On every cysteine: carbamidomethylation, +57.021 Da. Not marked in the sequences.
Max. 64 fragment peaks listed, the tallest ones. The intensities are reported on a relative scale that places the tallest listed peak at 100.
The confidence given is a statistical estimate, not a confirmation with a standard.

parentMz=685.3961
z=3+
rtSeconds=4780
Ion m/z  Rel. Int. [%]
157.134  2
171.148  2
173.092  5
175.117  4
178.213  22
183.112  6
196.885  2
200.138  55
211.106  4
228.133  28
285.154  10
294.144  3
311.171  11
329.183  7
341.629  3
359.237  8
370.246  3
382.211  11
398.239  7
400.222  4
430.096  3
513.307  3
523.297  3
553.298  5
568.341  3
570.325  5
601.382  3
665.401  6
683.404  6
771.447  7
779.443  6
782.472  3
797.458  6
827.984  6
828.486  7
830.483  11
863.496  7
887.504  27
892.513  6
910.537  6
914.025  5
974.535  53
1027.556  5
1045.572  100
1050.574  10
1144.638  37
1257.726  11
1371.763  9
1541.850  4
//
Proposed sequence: NLTALGLNLVASGGTAK(gg)ALR
Probability: 99%
Runners-up: none in contention
PTMs: a diglycine remnant of ubiquitin on K17
Calculated monoisotopic mass: 2053.1644 Da
Error: +1.0 ppm
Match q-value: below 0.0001
Species: Homo sapiens
Observed mass: 2053.166 Da
Order not shown by the fragments: N1-L2, G14-A16, A18-L19
Interpreted peaks: int(TA) (173.092) | y1+ (175.117) | a2+ (200.138) | b2-NH3+ (211.106) | b2+ (228.133) | int(GLN) (285.154) | b3-H2O+ (311.171) | b3+ (329.183) | y3+ (359.237) | b4-H2O+ (382.211) | int(LGLN) (398.239) | b4+ (400.222) | b5+ (513.307) | y10++ (523.297) | b6-NH3+ (553.298) | b6+ (570.325) | y4+ (601.382) | b7-H2O+ (665.401) | b7+ (683.404) | y15++ (771.447) | b8-H2O+ (779.443) | b8+ (797.458) | y16++ (827.984) | y16++ 13C (828.486) | y7+ (830.483) | y17++ (863.496) | y8+ (887.504) | b9-H2O+ (892.513) | b9+ (910.537) | y18++ (914.025) | y9+ (974.535) | y10-H2O+ (1027.556) | y10+ (1045.572) | y11+ (1144.638) | y12+ (1257.726) | y13+ (1371.763) | y15+ (1541.850)

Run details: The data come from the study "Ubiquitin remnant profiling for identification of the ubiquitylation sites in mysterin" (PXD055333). Taxonomy: Homo sapiens. Recorded for this sample: strain: HEK293T; material: cells; genotype: mysterin RING finger and ATPase mutant (H4014N/K2426A/K2775A) overexpression; extract: K-ε-GG ubiquitin remnant peptide enrichment. For digestion, trypsin was used. Instrument: Orbitrap Fusion Lumos, HCD.